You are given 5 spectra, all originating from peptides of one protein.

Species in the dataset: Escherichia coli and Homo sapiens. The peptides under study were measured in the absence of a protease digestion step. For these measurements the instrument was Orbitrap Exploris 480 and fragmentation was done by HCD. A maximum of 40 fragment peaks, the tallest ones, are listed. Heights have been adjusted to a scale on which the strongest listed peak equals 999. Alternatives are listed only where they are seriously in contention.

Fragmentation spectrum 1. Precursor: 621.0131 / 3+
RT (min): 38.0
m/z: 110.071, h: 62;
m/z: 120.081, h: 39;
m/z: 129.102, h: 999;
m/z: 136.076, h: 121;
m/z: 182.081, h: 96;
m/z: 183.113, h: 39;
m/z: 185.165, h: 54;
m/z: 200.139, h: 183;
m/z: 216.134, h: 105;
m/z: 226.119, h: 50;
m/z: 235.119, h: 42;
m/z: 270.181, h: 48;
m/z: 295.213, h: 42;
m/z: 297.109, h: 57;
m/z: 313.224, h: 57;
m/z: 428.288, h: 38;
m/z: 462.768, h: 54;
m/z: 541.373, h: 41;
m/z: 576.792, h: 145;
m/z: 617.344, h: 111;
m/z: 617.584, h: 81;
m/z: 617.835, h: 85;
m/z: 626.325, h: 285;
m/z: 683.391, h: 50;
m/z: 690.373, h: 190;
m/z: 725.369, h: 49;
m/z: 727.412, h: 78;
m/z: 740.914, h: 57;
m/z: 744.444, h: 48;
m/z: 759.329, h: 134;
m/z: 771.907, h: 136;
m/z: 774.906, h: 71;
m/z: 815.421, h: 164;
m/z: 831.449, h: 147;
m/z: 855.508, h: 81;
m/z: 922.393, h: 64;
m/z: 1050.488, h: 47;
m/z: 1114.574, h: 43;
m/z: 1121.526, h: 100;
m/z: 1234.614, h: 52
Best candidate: AKLVSKIAKYPHVEDY (almost certain)
Peak labels: 200.139 b2 | 831.449 y14++ | 759.329 y6 | 136.076 Imm-Y | 1121.526 y9 | 182.081 y1 | 774.906 y13++ | 922.393 y7 | 110.071 Imm-H | 313.224 b3 | 297.109 y2 | 1234.614 y10 | 725.369 y12++ | 1050.488 y8 | 295.213 b3-H2O | 183.113 b2-NH3 | 428.288 internal-KLVS

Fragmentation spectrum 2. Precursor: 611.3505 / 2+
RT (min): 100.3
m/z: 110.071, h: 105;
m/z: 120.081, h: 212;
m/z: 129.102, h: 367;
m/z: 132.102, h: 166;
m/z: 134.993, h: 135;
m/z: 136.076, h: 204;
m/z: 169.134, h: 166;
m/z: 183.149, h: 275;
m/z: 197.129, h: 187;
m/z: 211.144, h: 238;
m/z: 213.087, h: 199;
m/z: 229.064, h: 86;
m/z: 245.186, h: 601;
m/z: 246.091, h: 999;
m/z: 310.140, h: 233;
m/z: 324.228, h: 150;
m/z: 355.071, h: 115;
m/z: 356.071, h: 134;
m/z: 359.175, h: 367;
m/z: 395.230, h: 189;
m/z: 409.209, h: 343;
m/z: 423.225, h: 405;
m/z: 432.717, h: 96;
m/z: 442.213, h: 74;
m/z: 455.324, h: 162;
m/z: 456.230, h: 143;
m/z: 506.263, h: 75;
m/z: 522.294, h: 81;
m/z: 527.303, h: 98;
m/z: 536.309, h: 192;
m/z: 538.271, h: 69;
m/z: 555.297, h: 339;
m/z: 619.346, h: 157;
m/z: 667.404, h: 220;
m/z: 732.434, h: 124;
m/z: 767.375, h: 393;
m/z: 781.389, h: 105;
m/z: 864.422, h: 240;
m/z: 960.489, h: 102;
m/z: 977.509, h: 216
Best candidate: MNLPVPDPILL (almost certain)
Peak labels: 246.091 b2 | 245.186 y2 | 423.225 internal-PDPI | 767.375 b7 | 359.175 b3 | 409.209 internal-PVPD | 555.297 b5 | 183.149 internal-LP-CO | 864.422 b8 | 211.144 internal-LP | 310.140 internal-PDP | 667.404 y6 | 977.509 b9 | 213.087 internal-PD | 536.309 internal-PDPIL | 197.129 internal-PV | 132.102 y1 | 169.134 internal-PV-CO | 455.324 y4 | 619.346 internal-PVPDPI | 324.228 internal-PIL | 456.230 b4 | 960.489 b9-NH3 | 527.303 a5 | 229.064 b2-NH3 | 506.263 internal-PVPDP | 538.271 b5-NH3

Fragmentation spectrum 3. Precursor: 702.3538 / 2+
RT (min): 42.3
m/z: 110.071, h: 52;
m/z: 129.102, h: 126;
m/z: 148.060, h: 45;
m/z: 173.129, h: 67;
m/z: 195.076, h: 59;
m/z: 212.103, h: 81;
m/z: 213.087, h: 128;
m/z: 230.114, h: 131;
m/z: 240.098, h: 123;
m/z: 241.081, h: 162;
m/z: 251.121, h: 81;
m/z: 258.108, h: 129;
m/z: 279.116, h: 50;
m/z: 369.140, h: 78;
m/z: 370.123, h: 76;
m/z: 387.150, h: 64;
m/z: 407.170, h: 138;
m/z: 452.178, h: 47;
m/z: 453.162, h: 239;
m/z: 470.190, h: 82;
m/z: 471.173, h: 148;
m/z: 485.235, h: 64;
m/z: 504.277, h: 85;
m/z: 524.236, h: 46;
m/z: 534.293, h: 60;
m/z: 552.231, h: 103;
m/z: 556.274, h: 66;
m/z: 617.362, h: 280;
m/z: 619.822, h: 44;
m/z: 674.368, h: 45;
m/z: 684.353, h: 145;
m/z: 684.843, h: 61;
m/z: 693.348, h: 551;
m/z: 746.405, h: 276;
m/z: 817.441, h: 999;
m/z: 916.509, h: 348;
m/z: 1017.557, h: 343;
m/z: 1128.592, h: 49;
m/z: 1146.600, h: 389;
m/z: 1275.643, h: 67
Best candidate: QEETVAELRTVE (almost certain)
Peak labels: 817.441 y7 | 693.348 precursor-H2O++ | 1146.600 y10 | 916.509 y8 | 1017.557 y9 | 617.362 y5 | 746.405 y6 | 241.081 b2-NH3 | 471.173 b4-NH3 | 230.114 a2 | 258.108 b2 | 240.098 b2-H2O | 504.277 y4 | 470.190 b4-H2O | 369.140 b3-H2O | 370.123 b3-NH3 | 1275.643 y11 | 387.150 b3 | 1128.592 y10-H2O | 148.060 y1 | 619.822 b11-H2O++

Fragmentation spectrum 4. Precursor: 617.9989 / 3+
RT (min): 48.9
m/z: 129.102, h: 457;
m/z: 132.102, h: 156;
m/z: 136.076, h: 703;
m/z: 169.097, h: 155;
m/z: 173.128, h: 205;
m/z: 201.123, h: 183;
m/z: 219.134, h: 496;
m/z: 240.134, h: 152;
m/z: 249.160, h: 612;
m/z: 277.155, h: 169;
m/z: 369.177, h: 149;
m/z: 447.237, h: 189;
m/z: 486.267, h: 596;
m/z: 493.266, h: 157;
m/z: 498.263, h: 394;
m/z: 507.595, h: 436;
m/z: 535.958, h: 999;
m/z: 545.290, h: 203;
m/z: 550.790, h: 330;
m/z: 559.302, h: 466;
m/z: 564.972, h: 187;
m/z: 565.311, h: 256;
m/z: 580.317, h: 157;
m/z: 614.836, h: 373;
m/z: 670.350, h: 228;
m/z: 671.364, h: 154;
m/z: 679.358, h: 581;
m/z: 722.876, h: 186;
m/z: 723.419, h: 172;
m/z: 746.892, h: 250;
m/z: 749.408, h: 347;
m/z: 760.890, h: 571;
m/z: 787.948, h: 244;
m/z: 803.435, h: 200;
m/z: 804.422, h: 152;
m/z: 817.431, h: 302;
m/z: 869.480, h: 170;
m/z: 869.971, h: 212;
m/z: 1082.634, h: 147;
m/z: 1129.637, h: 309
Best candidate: RRTVTEIDEKEYISL (almost certain)
Peak labels: 136.076 Imm-Y | 486.267 b8++ | 679.358 b11++ | 760.890 b12++ | 219.134 y2 | 614.836 b10++ | 550.790 b9++ | 817.431 b13++ | 670.350 b11-H2O++ | 201.123 y2-H2O | 132.102 y1

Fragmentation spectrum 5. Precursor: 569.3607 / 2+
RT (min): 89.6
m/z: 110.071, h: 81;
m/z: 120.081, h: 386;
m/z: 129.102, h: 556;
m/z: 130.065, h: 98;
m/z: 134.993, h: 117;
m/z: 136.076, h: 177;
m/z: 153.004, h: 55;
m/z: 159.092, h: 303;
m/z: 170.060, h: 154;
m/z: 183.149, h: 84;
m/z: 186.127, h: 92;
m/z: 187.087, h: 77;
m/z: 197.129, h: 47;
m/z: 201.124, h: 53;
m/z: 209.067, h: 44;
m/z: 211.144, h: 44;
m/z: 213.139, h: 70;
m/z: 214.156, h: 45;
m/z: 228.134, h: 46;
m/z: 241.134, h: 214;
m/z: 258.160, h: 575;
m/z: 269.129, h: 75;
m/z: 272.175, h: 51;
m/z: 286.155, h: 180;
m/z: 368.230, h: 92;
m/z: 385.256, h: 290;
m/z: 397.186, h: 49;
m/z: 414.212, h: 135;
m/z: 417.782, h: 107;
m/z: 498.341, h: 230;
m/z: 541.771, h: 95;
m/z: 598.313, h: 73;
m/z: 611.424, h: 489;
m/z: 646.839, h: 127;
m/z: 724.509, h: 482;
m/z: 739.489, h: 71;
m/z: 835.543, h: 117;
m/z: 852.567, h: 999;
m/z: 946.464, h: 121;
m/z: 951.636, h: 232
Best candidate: WVQLLIPRI (almost certain)
Peak labels: 852.567 y7 | 258.160 a2 | 611.424 y5 | 724.509 y6 | 159.092 Imm-W | 385.256 y3 | 951.636 y8 | 498.341 y4 | 286.155 b2 | 414.212 b3 | 835.543 y7-NH3 | 368.230 y3-NH3 | 183.149 internal-IP-CO | 397.186 b3-NH3 | 228.134 internal-VQ | 211.144 internal-IP

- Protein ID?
  Proteasome activator complex subunit 3 (PSME3, P61289, Homo sapiens).

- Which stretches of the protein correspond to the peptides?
  MNLPVPDPILL (62-72), WVQLLIPRI (139-147), QEETVAELRTVE (158-169), AKLVSKIAKYPHVEDY (187-202), RRTVTEIDEKEYISL (203-217).

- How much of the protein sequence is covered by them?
  63 of its 254 residues (25%).